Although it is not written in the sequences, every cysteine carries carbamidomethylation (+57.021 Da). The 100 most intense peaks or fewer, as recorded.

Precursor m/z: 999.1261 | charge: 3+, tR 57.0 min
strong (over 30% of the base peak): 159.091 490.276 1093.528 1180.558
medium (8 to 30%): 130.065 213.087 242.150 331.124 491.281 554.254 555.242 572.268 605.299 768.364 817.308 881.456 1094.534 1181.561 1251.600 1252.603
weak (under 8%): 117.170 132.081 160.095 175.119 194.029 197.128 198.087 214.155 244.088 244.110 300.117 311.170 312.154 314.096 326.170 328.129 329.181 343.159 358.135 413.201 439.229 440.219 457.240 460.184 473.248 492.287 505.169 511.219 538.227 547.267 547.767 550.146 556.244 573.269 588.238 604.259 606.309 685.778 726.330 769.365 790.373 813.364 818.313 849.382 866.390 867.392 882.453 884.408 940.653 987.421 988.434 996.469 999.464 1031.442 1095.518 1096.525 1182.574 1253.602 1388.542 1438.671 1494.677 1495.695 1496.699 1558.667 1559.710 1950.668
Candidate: QLSQDPGSAM[Oxidation]QGGDLGWASPDIYDPAFR, probability 99%
Modified residues: oxidation on M10
Elemental formula: C130H191N35O45S
Mass error: +3.7 ppm
Explained intensity: 84%
Bond coverage: 20 of 27
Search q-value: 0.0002
Precursor neutral mass: 2994.356 Da
Stretches of unproven order: Q1-L2, P6-G7, Q11-D14, P25-F27
Identified fragments:
490.276	y(4)
1093.528	y(9)
159.091	imm W
1180.558	y(10)
491.281	y(4) M+1
1251.600	y(11)
1094.534	y(9) M+1
1181.561	y(10) M+1
768.364	y(6)
213.087	internal DP
881.456	y(7)
554.254	b(5)-H2O
572.268	b(5)
1252.603	y(11) M+1
555.242	b(5)-NH3
331.124	internal SQD
605.299	y(5)
242.150	b(2)
214.155	a(2)
996.469	y(8)
175.119	y(1)
882.453	y(7) M+1
547.267	y(9)^2
769.365	y(6) M+1
1494.677	y(13)
547.767	y(9)^2 M+1
1182.574	y(10) M+2
326.170	internal PDI
1253.602	y(11) M+2
160.095	imm W M+1
473.248	y(4)-NH3
604.259	internal PDIYD
329.181	b(3)
884.408	b(9)
588.238	internal PGSAM[Oxidation]Q
358.135	internal QGGD
460.184	internal PGSAM[Oxidation]
1031.442	b(10)
573.269	b(5) M+1
813.364	b(8)
300.117	internal SPD
492.287	y(4) M+2
312.154	b(3)-NH3
867.392	b(9)-NH3
866.390	b(9)-H2O
1558.667	b(16)
726.330	b(7)
439.229	b(4)-H2O
1388.542	b(14)
457.240	b(4)
413.201	internal SPDI
311.170	b(3)-H2O
343.159	internal GGDL
440.219	b(4)-NH3
556.244	b(5)-NH3 M+1

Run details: Digestion enzyme: trypsin. The instrument in this experiment was Q Exactive; ions were fragmented by HCD.